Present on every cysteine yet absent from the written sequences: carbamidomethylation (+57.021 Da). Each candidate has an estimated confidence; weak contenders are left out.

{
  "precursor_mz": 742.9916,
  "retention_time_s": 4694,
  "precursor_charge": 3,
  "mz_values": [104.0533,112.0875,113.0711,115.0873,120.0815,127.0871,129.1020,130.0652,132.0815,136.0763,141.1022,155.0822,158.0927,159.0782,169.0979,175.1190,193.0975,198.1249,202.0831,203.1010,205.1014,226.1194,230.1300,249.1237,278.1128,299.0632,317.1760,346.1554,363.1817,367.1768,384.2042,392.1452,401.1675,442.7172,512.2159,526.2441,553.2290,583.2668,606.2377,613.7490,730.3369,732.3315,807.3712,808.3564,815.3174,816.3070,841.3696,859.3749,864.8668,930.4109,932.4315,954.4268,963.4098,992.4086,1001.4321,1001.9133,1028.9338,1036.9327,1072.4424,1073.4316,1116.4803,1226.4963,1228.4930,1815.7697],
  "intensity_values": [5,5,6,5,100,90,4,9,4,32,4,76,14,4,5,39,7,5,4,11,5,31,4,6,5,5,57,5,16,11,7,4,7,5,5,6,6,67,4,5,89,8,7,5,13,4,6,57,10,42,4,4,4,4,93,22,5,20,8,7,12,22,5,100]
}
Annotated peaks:
104.05,imm. M
112.09,imm. R-NH3
120.08,imm. F
127.09,a2
136.08,imm. Y
141.10,internal-PA-CO
155.08,b2
158.09,y1-NH3
169.10,internal-PA
175.12,y1
198.12,a3
202.08,internal-SN
226.12,b3
278.11,internal-GYG
346.16,y3-NH3
363.18,y3
526.24,y4
583.27,y5
730.34,y6
841.37,y7-H2O
859.37,y7
864.87,y15^2
930.41,y8
992.41,y17-H2O^2
1001.43,y9
1036.93,y18^2
1116.48,y10
1226.50,b11
1815.77,y16
Shortlist:
1) GPAWSNSLFEDAAEFGYGMR, carrying a sodium ion in place of a proton (+21.982 Da) at an undetermined site: good

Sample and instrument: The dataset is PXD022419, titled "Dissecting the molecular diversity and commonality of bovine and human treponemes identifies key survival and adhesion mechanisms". Protein cleavage by trypsin. Analysis was carried out on Q Exactive.